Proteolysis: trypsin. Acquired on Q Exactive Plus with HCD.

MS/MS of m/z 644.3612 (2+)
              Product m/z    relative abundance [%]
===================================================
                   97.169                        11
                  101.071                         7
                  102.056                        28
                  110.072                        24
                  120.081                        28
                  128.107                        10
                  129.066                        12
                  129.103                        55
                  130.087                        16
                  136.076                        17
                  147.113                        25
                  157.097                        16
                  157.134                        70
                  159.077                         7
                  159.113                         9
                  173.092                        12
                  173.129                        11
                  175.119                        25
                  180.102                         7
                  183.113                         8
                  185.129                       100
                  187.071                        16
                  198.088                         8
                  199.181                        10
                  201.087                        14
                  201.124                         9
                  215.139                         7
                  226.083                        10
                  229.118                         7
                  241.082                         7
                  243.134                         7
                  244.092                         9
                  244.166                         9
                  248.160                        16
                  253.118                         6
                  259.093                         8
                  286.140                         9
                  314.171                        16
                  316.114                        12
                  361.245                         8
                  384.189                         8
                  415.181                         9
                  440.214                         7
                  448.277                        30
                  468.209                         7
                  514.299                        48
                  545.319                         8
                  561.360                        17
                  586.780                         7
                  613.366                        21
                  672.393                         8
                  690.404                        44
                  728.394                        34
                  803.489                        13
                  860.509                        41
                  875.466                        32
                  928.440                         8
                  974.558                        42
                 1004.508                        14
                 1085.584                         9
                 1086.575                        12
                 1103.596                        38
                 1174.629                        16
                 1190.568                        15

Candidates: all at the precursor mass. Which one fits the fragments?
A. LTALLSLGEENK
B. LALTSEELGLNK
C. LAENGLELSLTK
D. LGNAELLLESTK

It's C: LAENGLELSLTK.

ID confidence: 99%
Peaks accounted for: imm(E) at 102.06, y1-H2O at 129.10, y1-NH3 at 130.09, y1 at 147.11, a2 at 157.13, internal-AE-CO at 173.09, internal-LS-CO at 173.13, internal-LS-H2O at 183.11, b2 at 185.13, internal-AE at 201.09, internal-LS at 201.12, internal-LT at 215.14, internal-EN-H2O at 226.08, internal-LE at 243.13, internal-EN at 244.09, y2 at 248.16, b3 at 314.17, y3 at 361.25, y4 at 448.28, b5-NH3 at 468.21, y5 at 561.36, y6-H2O at 672.39, y6 at 690.40, y7 at 803.49, y8 at 860.51, y9 at 974.56, y10-H2O at 1085.58, y10-NH3 at 1086.58, y10 at 1103.60, y11 at 1174.63
Apparently also in the isolation window: VGEEFDVPLER [z=2] - b2 at 157.10, y1 at 175.12, b3 at 286.14, b4 at 415.18, y4 at 514.30, y5 at 613.37, y6 at 728.39, y7 at 875.47, y8 at 1004.51, y10 at 1190.57